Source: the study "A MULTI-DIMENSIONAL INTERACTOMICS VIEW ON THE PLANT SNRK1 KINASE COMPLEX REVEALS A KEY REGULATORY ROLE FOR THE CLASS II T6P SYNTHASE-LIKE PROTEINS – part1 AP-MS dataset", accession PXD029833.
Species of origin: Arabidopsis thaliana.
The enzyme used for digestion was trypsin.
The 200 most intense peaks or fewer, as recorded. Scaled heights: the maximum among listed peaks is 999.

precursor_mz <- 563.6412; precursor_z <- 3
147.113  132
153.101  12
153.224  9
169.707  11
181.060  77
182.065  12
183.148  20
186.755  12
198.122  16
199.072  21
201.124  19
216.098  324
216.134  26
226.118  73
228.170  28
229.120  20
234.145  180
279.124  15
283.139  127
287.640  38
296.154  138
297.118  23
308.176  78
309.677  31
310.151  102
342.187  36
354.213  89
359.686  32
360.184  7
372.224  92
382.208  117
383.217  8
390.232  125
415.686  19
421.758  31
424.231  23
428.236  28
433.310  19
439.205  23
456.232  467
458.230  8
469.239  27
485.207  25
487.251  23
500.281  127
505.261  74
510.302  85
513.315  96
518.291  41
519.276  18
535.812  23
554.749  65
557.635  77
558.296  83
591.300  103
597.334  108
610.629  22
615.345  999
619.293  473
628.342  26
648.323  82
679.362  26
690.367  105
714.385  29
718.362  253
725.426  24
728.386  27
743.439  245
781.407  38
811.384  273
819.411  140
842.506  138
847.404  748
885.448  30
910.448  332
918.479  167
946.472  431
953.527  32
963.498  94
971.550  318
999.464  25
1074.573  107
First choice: RGQNYVEVKPQGVSK
Estimated confidence: 99%
Also possible: n/a
Modifications: none
Chemical formula: C73H121N23O23
Calculated monoisotopic mass: 1687.9006 Da
Cleavages seen: 11 of 14
Observed mass: 1687.902 Da
Residues the ladder does not order: R1-Q3, G12-V13
Matched peaks: {"147.113": "y1", "234.145": "y2", "390.232": "y4", "518.291": "y5", "615.345": "y6", "308.176": "y6^2", "743.439": "y7", "372.224": "y7^2", "842.506": "y8", "421.758": "y8^2", "971.550": "y9", "535.812": "y10^2", "342.187": "b3", "456.232": "b4", "619.293": "b5", "310.151": "b5^2", "718.362": "b6", "359.686": "b6^2", "847.404": "b7", "946.472": "b8", "1074.573": "b9", "728.386": "b13^2", "216.134": "y2-H2O", "500.281": "y5-H2O", "597.334": "y6-H2O", "725.426": "y7-H2O", "439.205": "b4-NH3", "428.236": "a4", "591.300": "a5", "690.367": "a6", "819.411": "a7", "918.479": "a8", "557.635": "parent-H2O^3", "198.122": "int(PQ-CO)", "201.124": "int(VE-CO)", "226.118": "int(PQ)", "228.170": "int(VK)", "229.120": "int(VE)", "283.139": "int(PQG)", "354.213": "int(KPQ)", "382.208": "int(PQGV)", "469.239": "int(PQGVS)"}